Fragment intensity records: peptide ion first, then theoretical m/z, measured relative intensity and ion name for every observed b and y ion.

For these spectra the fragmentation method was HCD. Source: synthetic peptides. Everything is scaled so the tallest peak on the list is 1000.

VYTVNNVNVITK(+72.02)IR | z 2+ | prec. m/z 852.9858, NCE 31
175.119 : 611 y(1); 263.139 : 561 b(2); 288.203 : 187 y(2); 364.187 : 291 b(3); 488.319 : 161 y(3); 577.298 : 28 b(5);
589.367 : 357 y(4); 691.341 : 42 b(6); 702.451 : 296 y(5); 790.409 : 71 b(7); 801.519 : 319 y(6); 904.452 : 18 b(8);
915.562 : 1000 y(7); 1003.521 : 13 b(9); 1014.631 : 416 y(8); 1128.674 : 273 y(9); 1242.716 : 611 y(10); 1341.785 : 145 y(11);
1417.769 : 11 b(12); 1442.833 : 142 y(12)

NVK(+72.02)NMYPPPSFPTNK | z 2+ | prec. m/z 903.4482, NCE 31
147.113 : 46 y(1); 214.119 : 101 b(2); 261.156 : 30 y(2); 362.203 : 45 y(3); 414.235 : 249 b(3); 459.256 : 279 y(4);
492.761 : 11 y(9)++; 528.278 : 79 b(4); 659.318 : 316 b(5); 674.324 : 81 b(11)++; 773.374 : 19 b(13)++; 790.409 : 139 y(7);
887.462 : 554 y(8); 984.515 : 1000 y(9); 1113.540 : 12 b(9); 1147.578 : 96 y(10); 1278.619 : 33 y(11); 1347.640 : 10 b(11);
1444.693 : 13 b(12)

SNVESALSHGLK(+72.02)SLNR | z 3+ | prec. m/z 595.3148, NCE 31
175.119 : 347 y(1); 202.082 : 1000 b(2); 289.162 : 18 y(2); 301.151 : 133 b(3); 402.246 : 7 y(3); 489.278 : 144 y(4);
498.783 : 176 y(8)++; 517.225 : 31 b(5); 542.299 : 175 y(9)++; 598.841 : 44 y(10)++; 634.359 : 146 y(11)++; 677.875 : 582 y(12)++;
689.394 : 141 y(5); 701.346 : 2 b(7); 742.397 : 424 y(13)++; 748.391 : 26 b(14)++; 791.931 : 314 y(14)++; 802.478 : 81 y(6);
805.413 : 16 b(15)++; 859.500 : 303 y(7); 996.559 : 172 y(8); 1083.591 : 112 y(9); 1095.543 : 22 b(11); 1196.675 : 32 y(10)